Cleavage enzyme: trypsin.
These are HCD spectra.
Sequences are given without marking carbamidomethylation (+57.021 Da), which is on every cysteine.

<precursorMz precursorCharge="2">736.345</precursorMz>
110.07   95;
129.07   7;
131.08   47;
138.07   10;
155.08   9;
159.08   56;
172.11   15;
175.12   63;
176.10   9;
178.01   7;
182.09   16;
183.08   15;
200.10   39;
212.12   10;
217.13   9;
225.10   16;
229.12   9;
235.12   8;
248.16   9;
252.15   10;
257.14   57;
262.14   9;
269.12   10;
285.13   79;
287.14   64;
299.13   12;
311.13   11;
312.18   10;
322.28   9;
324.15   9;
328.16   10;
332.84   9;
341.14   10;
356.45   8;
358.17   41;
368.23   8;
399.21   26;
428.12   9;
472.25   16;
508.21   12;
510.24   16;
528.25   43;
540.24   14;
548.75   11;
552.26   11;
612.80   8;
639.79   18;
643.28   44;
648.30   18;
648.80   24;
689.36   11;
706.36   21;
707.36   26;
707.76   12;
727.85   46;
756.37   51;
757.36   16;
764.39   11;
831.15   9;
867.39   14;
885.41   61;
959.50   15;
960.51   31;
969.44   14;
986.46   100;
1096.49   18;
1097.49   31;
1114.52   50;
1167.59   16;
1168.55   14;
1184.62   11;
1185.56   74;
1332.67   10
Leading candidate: SAQAQTELDESHR (prob. 99%)
Mods: none
Calculated monoisotopic mass: 1470.6699 Da
Share of listed intensity explained: 62%
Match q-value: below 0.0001
Measured neutral mass: 1470.675 Da
Ion assignments: 986.46 is y8+; 110.07 is imm H; 1185.56 is y10+; 287.14 is b3+; 175.12 is y1+; 885.41 is y7+; 159.08 is b2+; 756.37 is y6+; 1114.52 is y9+; 131.08 is a2+; 643.28 is y5+; 528.25 is y4+; 358.17 is b4+; 200.10 is int. AQ; 1097.49 is y9-NH3+; 399.21 is y3+; 648.80 is y11-NH3++; 648.30 is y11-H2O++; 1096.49 is y9-H2O+; 225.10 is int. SH; 510.24 is y4-H2O+; 172.11 is int. AQ-CO; 867.39 is y7-H2O+; 969.44 is y8-NH3+; 548.75 is y9-H2O++; 341.14 is b4-NH3+; 312.18 is y2+; 269.12 is b3-H2O+; 328.16 is int. QAQ; 229.12 is int. LD